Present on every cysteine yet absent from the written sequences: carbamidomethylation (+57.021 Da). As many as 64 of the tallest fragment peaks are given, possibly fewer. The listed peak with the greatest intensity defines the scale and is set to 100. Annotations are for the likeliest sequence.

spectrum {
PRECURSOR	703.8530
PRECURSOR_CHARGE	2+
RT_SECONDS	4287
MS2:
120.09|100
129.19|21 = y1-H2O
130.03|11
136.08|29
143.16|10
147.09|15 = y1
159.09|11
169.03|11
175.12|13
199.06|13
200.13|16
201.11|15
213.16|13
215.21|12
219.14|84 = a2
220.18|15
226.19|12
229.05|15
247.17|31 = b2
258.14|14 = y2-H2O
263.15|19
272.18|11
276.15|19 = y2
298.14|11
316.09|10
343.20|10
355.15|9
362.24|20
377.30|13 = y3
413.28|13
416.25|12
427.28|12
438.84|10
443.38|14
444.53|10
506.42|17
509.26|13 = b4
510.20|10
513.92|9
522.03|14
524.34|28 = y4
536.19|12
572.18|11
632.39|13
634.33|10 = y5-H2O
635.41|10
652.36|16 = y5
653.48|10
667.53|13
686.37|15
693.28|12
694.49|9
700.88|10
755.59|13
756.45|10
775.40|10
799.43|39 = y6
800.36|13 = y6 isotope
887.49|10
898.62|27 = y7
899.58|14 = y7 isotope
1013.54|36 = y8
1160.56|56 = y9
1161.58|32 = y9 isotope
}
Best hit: FVFDVFQFTEK
Assignment confidence: 99%
Elemental formula: C70H95N13O18 | Monoisotopic mass: 1405.6918 Da | Intensity explained: 42% | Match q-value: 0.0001 | Measured neutral mass: 1405.691 Da

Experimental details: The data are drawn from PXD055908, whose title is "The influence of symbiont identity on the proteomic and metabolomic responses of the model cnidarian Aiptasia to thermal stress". The sample derives from Exaiptasia diaphana. Conditions of this sample: material: host tissue fraction (symbionts removed). Proteolytic enzyme: trypsin. Mass spectrometer: Orbitrap Fusion Lumos. Fragmentation method: HCD. Fragments were measured at unit resolution, so match them within 0.5 m/z.